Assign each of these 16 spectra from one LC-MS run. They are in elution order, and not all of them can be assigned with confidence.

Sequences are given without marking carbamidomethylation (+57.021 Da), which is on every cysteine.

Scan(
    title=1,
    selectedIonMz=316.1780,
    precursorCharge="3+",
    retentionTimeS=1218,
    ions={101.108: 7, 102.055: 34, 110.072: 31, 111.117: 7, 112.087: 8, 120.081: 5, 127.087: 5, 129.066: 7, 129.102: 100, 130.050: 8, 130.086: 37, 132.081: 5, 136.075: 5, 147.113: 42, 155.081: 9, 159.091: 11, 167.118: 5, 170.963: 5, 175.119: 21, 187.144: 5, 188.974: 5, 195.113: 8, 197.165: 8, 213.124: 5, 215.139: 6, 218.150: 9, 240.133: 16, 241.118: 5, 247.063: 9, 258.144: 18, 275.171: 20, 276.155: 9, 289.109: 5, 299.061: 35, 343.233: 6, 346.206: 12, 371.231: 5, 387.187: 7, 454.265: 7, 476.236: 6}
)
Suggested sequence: KTLEEAGAK (0.99)
Monoisotopic mass: 945.5131 Da
Bond coverage: 5 of 8
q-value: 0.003
Fragment annotation:
m/z 101.108: a1
m/z 102.055: imm E
m/z 129.102: y1-18
m/z 130.086: y1-17
m/z 147.113: y1
m/z 213.124: b2-17
m/z 218.150: y2
m/z 258.144: y3-17
m/z 275.171: y3
m/z 343.233: b3
m/z 346.206: y4
m/z 454.265: b4-18

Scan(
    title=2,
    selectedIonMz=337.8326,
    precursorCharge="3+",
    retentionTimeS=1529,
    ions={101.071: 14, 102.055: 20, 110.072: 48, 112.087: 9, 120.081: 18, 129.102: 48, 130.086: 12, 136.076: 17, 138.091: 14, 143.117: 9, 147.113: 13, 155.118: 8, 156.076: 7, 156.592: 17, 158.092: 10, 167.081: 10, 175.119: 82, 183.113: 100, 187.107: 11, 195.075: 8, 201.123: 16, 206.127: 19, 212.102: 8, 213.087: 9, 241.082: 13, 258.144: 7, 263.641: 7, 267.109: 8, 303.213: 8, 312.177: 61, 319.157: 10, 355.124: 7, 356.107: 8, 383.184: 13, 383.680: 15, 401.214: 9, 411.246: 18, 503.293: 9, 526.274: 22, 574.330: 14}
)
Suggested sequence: EVQEDVHR (0.95)
Monoisotopic mass: 1010.4781 Da
Bond coverage: 4 of 7
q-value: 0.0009
Fragment annotation:
m/z 101.071: imm Q
m/z 102.055: a1
m/z 110.072: imm H
m/z 112.087: imm R-17
m/z 156.592: y2(2+)
m/z 158.092: y1-17
m/z 175.119: y1
m/z 201.123: a2
m/z 206.127: y3(2+)
m/z 263.641: y4(2+)
m/z 312.177: y2
m/z 319.157: y5-18(2+)
m/z 383.184: y6-18(2+)
m/z 383.680: y6-17(2+)
m/z 411.246: y3
m/z 526.274: y4

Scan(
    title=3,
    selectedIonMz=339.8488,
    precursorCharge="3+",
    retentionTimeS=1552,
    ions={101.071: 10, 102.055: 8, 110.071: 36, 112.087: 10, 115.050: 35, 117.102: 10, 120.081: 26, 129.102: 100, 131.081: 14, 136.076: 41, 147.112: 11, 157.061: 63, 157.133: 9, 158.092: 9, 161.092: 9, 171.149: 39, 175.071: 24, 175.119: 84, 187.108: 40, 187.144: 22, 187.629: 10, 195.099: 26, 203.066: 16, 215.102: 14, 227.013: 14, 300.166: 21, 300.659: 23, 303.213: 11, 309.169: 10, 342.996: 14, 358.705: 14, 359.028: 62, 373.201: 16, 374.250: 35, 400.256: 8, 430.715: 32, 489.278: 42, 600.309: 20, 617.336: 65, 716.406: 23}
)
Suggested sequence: SDVVQDAKR (0.99)
Monoisotopic mass: 1016.5251 Da
Bond coverage: 7 of 8
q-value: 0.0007
Fragment annotation:
m/z 101.071: imm Q
m/z 112.087: imm R-17
m/z 158.092: y1-17
m/z 175.071: a2
m/z 175.119: y1
m/z 187.629: y3(2+)
m/z 203.066: b2
m/z 300.166: y5-18(2+)
m/z 300.659: y5-17(2+)
m/z 303.213: y2
m/z 309.169: y5(2+)
m/z 358.705: y6(2+)
m/z 374.250: y3
m/z 489.278: y4
m/z 600.309: y5-17
m/z 617.336: y5
m/z 716.406: y6

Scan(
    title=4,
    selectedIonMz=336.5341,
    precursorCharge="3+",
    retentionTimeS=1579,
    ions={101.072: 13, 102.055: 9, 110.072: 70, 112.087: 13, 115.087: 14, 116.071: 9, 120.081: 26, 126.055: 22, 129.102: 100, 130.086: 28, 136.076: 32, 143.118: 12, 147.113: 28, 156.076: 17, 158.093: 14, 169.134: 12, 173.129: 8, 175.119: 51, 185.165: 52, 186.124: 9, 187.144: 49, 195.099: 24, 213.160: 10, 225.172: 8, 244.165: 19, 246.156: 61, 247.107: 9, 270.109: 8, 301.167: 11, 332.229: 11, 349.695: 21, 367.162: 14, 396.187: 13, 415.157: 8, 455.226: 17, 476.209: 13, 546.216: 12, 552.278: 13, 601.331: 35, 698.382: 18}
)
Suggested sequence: IVPPPGDGKK (0.99)
Monoisotopic mass: 1006.5811 Da
Bond coverage: 5 of 9
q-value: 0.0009
Fragment annotation:
m/z 129.102: y1-18
m/z 130.086: y1-17
m/z 147.113: y1
m/z 185.165: a2
m/z 213.160: b2
m/z 270.109: internal PGD
m/z 301.167: y6(2+)
m/z 332.229: y3
m/z 349.695: y7(2+)
m/z 367.162: internal PPGD
m/z 455.226: internal PGDGK
m/z 552.278: internal PPGDGK
m/z 601.331: y6
m/z 698.382: y7

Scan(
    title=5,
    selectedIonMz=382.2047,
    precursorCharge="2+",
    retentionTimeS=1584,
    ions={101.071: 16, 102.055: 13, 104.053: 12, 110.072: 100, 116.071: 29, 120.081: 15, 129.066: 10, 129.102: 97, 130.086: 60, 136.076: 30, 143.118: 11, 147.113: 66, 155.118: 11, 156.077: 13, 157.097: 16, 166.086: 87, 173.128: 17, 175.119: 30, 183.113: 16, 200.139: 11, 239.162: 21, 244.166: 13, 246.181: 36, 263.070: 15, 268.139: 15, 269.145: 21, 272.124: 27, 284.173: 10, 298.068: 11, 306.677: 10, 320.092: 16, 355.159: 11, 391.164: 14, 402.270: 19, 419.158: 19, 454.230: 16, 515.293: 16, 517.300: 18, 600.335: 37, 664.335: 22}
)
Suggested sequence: VM[Oxidation]DGVVK (0.99)
Monoisotopic mass: 762.3946 Da
Bond coverage: 6 of 6
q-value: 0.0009
Fragment annotation:
m/z 104.053: imm M
m/z 129.102: y1-18
m/z 130.086: y1-17
m/z 147.113: y1
m/z 183.113: b2-64
m/z 246.181: y2
m/z 272.124: internal DGV
m/z 320.092: internal M[Oxidation]DG
m/z 355.159: b4-64
m/z 391.164: a4
m/z 402.270: y4
m/z 419.158: b4
m/z 454.230: b5-64
m/z 517.300: y5
m/z 600.335: y6-64
m/z 664.335: y6

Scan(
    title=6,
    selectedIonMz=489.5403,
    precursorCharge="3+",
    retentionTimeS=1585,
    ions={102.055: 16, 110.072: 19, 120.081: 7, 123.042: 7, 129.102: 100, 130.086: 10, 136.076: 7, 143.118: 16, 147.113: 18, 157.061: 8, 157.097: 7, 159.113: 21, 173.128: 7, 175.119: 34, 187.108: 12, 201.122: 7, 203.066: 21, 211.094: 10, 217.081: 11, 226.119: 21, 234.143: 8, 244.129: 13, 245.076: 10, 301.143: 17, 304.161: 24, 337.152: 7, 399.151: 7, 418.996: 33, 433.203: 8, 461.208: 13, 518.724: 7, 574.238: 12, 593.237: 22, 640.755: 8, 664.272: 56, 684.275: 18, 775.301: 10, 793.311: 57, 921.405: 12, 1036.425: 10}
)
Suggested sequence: VSDEDKEACEER (0.99)
Monoisotopic mass: 1465.5991 Da
Bond coverage: 10 of 11
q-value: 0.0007
Fragment annotation:
m/z 102.055: imm E
m/z 159.113: a2
m/z 175.119: y1
m/z 187.108: b2
m/z 203.066: internal SD
m/z 217.081: internal DE-28
m/z 244.129: internal DK
m/z 245.076: internal DE
m/z 304.161: y2
m/z 433.203: y3
m/z 461.208: y7(2+)
m/z 518.724: y8(2+)
m/z 574.238: y9-18(2+)
m/z 593.237: y4
m/z 640.755: y10(2+)
m/z 664.272: y5
m/z 684.275: y11(2+)
m/z 775.301: y6-18
m/z 793.311: y6
m/z 921.405: y7
m/z 1036.425: y8

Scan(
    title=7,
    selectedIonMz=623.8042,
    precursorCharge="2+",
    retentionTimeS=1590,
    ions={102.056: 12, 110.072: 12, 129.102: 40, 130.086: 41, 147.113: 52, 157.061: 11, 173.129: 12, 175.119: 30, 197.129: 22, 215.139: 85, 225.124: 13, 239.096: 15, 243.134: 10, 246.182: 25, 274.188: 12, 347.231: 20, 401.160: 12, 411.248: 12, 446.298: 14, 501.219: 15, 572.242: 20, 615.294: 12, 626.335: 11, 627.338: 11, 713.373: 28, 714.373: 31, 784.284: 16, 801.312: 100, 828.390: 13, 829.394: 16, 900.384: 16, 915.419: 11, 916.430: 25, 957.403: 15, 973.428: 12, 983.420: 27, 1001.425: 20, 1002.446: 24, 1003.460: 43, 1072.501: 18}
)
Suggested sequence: RDNGENDVTVK (0.99)
Monoisotopic mass: 1245.5949 Da
Bond coverage: 5 of 10
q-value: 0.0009
Organism: Arabidopsis thaliana
Fragment annotation:
m/z 102.056: imm E
m/z 129.102: y1-18
m/z 130.086: y1-17
m/z 147.113: y1
m/z 246.182: y2
m/z 347.231: y3
m/z 401.160: b7(2+)
m/z 446.298: y4
m/z 501.219: b9(2+)
m/z 572.242: b5
m/z 615.294: prec-17(2+)
m/z 784.284: b7-17
m/z 801.312: b7
m/z 900.384: b8
m/z 973.428: a9
m/z 983.420: b9-18
m/z 1001.425: b9
m/z 1072.501: y10-18

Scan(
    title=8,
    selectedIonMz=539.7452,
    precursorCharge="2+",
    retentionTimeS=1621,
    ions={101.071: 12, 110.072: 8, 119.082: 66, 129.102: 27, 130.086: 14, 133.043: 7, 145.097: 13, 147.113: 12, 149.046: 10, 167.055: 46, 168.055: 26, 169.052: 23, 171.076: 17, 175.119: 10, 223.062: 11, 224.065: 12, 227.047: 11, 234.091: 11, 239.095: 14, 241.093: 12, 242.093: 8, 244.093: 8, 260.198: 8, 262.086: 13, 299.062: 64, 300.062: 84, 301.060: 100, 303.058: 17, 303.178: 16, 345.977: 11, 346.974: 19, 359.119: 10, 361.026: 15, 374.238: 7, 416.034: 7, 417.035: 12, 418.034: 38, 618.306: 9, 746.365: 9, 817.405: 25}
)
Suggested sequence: TCAQDENIK (0.90)
Monoisotopic mass: 1077.4761 Da
Bond coverage: 6 of 8
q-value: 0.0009
Fragment annotation:
m/z 101.071: imm Q
m/z 129.102: y1-18
m/z 130.086: y1-17
m/z 133.043: imm C(cam)
m/z 147.113: y1
m/z 234.091: a2
m/z 260.198: y2
m/z 262.086: b2
m/z 374.238: y3
m/z 618.306: y5
m/z 746.365: y6
m/z 817.405: y7

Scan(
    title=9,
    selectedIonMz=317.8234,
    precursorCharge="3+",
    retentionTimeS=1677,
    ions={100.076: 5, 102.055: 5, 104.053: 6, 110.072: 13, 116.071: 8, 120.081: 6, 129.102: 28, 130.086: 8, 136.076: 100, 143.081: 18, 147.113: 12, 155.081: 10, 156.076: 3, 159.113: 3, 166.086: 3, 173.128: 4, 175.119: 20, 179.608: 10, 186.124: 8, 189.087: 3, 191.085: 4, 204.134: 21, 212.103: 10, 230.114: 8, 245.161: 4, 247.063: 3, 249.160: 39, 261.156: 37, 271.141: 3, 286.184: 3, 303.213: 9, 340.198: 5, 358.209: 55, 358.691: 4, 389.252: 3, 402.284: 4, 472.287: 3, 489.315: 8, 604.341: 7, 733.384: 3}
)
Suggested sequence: SMEDSVKR (0.90)
Monoisotopic mass: 950.4491 Da
Bond coverage: 6 of 7
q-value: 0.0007
Fragment annotation:
m/z 102.055: imm E
m/z 104.053: imm M
m/z 175.119: y1
m/z 191.085: a2
m/z 245.161: y4(2+)
m/z 286.184: y2-17
m/z 303.213: y2
m/z 402.284: y3
m/z 472.287: y4-17
m/z 489.315: y4
m/z 604.341: y5
m/z 733.384: y6

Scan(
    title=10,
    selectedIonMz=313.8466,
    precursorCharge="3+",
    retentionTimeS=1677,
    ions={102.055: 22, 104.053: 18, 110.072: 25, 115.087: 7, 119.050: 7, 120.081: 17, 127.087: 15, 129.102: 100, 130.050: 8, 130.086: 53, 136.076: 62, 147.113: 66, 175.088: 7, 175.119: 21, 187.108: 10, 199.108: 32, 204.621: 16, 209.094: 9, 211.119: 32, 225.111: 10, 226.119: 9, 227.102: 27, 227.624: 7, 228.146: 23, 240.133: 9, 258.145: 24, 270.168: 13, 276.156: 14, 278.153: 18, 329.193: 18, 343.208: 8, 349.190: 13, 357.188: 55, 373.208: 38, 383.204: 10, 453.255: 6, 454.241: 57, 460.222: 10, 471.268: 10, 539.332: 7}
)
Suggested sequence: AREPIPEK (0.99)
Monoisotopic mass: 938.5185 Da
Bond coverage: 6 of 7
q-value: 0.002
Fragment annotation:
m/z 102.055: imm E
m/z 129.102: y1-18
m/z 130.086: y1-17
m/z 147.113: y1
m/z 187.108: y3(2+)
m/z 199.108: internal EP-28
m/z 209.094: internal EP-18
m/z 211.119: b2-17
m/z 227.102: internal EP
m/z 227.624: b4(2+)
m/z 228.146: b2
m/z 258.145: y2-18
m/z 276.156: y2
m/z 329.193: a3
m/z 357.188: b3
m/z 373.208: y3
m/z 383.204: internal REP
m/z 454.241: b4

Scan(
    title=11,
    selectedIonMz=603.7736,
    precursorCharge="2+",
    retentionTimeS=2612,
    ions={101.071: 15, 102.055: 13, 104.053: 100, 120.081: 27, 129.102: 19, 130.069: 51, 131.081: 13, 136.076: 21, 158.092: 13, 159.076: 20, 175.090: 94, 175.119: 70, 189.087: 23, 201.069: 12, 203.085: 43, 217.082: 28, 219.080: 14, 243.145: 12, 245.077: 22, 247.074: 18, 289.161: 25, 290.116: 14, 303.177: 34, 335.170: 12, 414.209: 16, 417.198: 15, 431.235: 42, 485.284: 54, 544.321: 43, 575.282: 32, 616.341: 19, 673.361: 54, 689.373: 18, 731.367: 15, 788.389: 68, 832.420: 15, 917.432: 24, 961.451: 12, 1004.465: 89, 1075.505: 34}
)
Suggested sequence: MASEDEIQGAR (0.99)
Monoisotopic mass: 1205.5347 Da
Bond coverage: 9 of 10
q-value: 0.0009
Fragment annotation:
m/z 101.071: imm Q
m/z 102.055: imm E
m/z 104.053: imm M
m/z 131.081: internal AS-28
m/z 158.092: y1-17
m/z 159.076: internal AS
m/z 175.090: a2
m/z 175.119: y1
m/z 189.087: internal SE-28
m/z 203.085: b2
m/z 217.082: internal SE
m/z 245.077: internal ED
m/z 290.116: b3
m/z 303.177: y3
m/z 414.209: y4-17
m/z 431.235: y4
m/z 544.321: y5
m/z 673.361: y6
m/z 788.389: y7
m/z 917.432: y8
m/z 1004.465: y9
m/z 1075.505: y10

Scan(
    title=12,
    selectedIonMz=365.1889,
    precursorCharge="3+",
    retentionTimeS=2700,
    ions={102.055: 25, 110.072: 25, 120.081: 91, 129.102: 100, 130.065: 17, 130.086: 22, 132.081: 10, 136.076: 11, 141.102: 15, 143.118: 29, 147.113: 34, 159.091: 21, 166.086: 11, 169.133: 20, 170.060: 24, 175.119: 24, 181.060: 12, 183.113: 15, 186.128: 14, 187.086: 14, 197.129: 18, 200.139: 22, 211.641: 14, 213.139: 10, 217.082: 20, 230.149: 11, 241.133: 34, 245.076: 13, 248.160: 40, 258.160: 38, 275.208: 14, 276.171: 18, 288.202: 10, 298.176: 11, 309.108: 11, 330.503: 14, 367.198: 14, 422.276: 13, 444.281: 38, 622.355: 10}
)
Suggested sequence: NLDEAEFKK (0.98)
Monoisotopic mass: 1092.5451 Da
Bond coverage: 4 of 8
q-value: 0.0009
Organism: Arabidopsis thaliana
Fragment annotation:
m/z 102.055: imm E
m/z 120.081: imm F
m/z 129.102: y1-18
m/z 130.086: y1-17
m/z 147.113: y1
m/z 200.139: a2
m/z 211.641: y3(2+)
m/z 275.208: y2
m/z 367.198: y6-18(2+)
m/z 422.276: y3
m/z 622.355: y5

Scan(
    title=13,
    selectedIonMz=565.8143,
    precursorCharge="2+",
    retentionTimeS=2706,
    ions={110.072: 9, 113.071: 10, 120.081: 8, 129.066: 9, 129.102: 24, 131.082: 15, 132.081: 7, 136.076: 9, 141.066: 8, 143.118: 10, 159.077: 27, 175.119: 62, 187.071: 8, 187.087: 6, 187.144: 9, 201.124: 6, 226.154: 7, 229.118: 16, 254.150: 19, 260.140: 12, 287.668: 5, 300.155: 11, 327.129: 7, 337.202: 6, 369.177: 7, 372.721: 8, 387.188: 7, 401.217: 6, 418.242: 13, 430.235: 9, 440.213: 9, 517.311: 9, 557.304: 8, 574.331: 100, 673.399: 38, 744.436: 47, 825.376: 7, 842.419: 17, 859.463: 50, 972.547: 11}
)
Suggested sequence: GTLDAVGVKDR (0.99)
Monoisotopic mass: 1129.6091 Da
Bond coverage: 8 of 10
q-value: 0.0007
Fragment annotation:
m/z 131.082: a2
m/z 141.066: b2-18
m/z 159.077: b2
m/z 175.119: y1
m/z 187.071: internal DA
m/z 201.124: internal LD-28
m/z 229.118: internal LD
m/z 254.150: b3-18
m/z 287.668: y5(2+)
m/z 300.155: internal LDA
m/z 337.202: y6(2+)
m/z 369.177: b4-18
m/z 372.721: y7(2+)
m/z 387.188: b4
m/z 401.217: y3-17
m/z 418.242: y3
m/z 430.235: y8(2+)
m/z 440.213: b5-18
m/z 517.311: y4
m/z 557.304: prec-17(2+)
m/z 574.331: y5
m/z 673.399: y6
m/z 744.436: y7
m/z 859.463: y8
m/z 972.547: y9

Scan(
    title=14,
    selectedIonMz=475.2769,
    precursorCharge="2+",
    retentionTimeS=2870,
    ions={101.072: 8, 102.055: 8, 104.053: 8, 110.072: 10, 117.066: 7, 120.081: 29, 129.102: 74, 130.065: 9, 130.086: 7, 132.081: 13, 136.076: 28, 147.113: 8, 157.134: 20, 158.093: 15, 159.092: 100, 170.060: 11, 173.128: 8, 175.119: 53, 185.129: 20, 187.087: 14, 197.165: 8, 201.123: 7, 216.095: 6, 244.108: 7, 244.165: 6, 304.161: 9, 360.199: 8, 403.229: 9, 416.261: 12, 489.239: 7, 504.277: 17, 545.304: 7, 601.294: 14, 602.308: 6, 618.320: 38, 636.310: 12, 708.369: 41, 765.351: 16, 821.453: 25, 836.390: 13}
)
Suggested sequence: KLYELGAR (0.99)
Monoisotopic mass: 948.5393 Da
Bond coverage: 5 of 7
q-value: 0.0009
Fragment annotation:
m/z 102.055: imm E
m/z 136.076: imm Y
m/z 158.093: y1-17
m/z 175.119: y1
m/z 416.261: y4
m/z 545.304: y5
m/z 708.369: y6
m/z 821.453: y7

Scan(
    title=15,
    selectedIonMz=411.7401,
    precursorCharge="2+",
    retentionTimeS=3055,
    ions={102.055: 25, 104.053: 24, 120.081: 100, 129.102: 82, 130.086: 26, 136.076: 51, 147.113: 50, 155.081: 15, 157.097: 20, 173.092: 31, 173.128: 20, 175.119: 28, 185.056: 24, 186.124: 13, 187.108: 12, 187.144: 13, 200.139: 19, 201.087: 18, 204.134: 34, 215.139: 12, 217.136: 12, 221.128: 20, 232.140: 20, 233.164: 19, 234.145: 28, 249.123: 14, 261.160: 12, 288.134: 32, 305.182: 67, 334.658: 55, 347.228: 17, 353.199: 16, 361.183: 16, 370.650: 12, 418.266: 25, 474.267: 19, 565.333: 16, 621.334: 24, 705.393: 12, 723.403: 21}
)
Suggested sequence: VGTFITGK (0.99)
Monoisotopic mass: 821.4647 Da
Bond coverage: 7 of 7
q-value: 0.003
Organism: Arabidopsis thaliana
Fragment annotation:
m/z 120.081: imm F
m/z 129.102: a2
m/z 130.086: y1-17
m/z 147.113: y1
m/z 157.097: b2
m/z 186.124: y2-18
m/z 187.108: y2-17
m/z 187.144: internal IT-28
m/z 204.134: y2
m/z 215.139: internal IT
m/z 221.128: internal TF-28
m/z 233.164: internal FI-28
m/z 249.123: internal TF
m/z 261.160: internal FI
m/z 305.182: y3
m/z 353.199: y7-18(2+)
m/z 418.266: y4
m/z 565.333: y5
m/z 705.393: y7-18
m/z 723.403: y7

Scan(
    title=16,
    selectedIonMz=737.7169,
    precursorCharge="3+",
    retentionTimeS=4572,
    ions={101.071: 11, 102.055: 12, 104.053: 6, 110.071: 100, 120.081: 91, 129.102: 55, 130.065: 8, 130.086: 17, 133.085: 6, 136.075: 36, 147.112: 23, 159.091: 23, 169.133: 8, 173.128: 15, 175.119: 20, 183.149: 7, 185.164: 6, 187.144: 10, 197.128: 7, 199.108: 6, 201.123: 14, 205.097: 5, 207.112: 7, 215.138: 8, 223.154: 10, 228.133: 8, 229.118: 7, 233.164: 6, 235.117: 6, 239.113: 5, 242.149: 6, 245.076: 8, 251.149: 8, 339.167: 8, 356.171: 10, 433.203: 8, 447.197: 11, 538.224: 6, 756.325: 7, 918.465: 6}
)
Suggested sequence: FGHIEGDHLTLLNVYHAFK (0.60)
Fragment annotation:
m/z 102.055: imm E
m/z 110.071: imm H
m/z 120.081: imm F
m/z 129.102: y1-18
m/z 130.086: y1-17
m/z 136.075: imm Y
m/z 147.112: y1
m/z 187.144: internal LT-28
m/z 197.128: internal LT-18
m/z 205.097: b2
m/z 215.138: internal LT
m/z 223.154: internal HI-28
m/z 228.133: internal LN
m/z 251.149: internal HI
m/z 356.171: internal HAF
m/z 447.197: b8(2+)
m/z 756.325: b7

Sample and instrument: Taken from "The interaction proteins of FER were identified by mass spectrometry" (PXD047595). The origin of the sample is Arabidopsis thaliana. Proteolytic enzyme: trypsin. Acquisition details: instrument Q Exactive Plus, fragmentation HCD.